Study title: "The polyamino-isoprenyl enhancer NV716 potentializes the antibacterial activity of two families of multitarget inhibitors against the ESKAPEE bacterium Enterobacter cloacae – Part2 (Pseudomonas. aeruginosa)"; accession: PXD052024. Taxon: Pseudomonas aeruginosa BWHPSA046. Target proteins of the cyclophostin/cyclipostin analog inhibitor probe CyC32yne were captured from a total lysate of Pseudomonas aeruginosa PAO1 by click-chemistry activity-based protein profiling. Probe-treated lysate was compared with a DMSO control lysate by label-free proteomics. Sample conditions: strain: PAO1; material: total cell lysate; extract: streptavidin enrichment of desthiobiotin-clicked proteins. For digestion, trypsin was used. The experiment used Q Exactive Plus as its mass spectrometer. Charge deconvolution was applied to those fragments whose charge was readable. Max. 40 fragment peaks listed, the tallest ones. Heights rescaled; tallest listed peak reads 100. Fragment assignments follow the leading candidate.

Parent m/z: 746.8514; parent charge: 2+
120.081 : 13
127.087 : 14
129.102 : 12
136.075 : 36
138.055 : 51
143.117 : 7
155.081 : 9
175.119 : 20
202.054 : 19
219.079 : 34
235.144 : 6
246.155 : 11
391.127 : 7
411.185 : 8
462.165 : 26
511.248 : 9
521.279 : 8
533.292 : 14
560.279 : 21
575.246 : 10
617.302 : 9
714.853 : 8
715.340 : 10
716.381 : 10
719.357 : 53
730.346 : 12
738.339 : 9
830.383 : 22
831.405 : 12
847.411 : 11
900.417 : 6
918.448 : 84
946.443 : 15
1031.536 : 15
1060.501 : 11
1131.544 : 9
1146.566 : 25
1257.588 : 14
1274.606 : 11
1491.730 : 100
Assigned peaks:
* 533.292 = y5
* 719.357 = y7
* 847.411 = y8
* 918.448 = y9
* 1031.536 = y10
* 1146.566 = y11
* 1274.606 = y12
* 219.079 = b2
* 462.165 = b4
* 575.246 = b5
* 129.102 = y1-18
* 830.383 = y8-17
* 1257.588 = y12-17
* 155.081 = b2-64
* 511.248 = b5-64
* 714.853 = parent-64^2
* 738.339 = parent-17^2
* 391.127 = int M[+15.9949]QD
Call: AM[+15.9949]QDIAQGEGDLTK
Estimated probability: 99%
Chemical formula: C60H101N17O25S
Mass error: +0.5 ppm
Cleavages seen: 7 of 13
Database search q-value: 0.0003
Order not shown by the fragments: A1-M2, G8-E9, G10-K14